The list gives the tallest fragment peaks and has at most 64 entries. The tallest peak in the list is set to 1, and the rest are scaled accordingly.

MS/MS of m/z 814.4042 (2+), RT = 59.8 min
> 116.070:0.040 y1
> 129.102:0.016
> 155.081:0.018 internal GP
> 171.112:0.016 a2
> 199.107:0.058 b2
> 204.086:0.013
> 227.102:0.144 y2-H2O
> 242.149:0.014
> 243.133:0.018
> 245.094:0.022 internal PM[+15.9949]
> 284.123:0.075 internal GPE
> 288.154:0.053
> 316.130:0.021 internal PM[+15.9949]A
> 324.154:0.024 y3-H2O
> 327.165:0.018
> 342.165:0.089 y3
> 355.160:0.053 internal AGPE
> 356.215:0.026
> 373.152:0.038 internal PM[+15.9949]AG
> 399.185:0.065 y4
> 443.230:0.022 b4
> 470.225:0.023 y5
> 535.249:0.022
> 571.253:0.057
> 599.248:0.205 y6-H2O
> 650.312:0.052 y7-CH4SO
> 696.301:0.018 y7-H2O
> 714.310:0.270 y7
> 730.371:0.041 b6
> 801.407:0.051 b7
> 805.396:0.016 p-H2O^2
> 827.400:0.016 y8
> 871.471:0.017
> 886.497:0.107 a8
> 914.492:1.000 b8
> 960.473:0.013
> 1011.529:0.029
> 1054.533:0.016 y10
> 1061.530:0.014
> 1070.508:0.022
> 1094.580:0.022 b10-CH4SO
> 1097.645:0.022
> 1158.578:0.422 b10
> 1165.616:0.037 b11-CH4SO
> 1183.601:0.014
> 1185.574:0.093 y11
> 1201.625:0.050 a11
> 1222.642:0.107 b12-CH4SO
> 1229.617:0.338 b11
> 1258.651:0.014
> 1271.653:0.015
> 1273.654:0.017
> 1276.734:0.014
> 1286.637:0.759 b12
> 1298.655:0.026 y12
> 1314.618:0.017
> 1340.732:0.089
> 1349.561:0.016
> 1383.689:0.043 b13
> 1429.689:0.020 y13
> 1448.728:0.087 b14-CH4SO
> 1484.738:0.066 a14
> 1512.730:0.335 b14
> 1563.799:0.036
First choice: TPMLMRALPM[+15.9949]AGPEP, probability 0.99
PTMs: oxidation on M10 | Elemental formula: C70H118N18O20S3 | Share of listed intensity explained: 89% | Bonds covered: 12 of 14 | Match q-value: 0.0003 | Neutral mass: 1626.794 Da

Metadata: Sample origin: Bos taurus. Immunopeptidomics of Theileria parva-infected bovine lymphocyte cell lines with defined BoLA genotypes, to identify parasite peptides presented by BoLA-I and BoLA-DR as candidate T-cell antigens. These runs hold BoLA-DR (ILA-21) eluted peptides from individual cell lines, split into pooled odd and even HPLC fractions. Prep note: protease digestion skipped.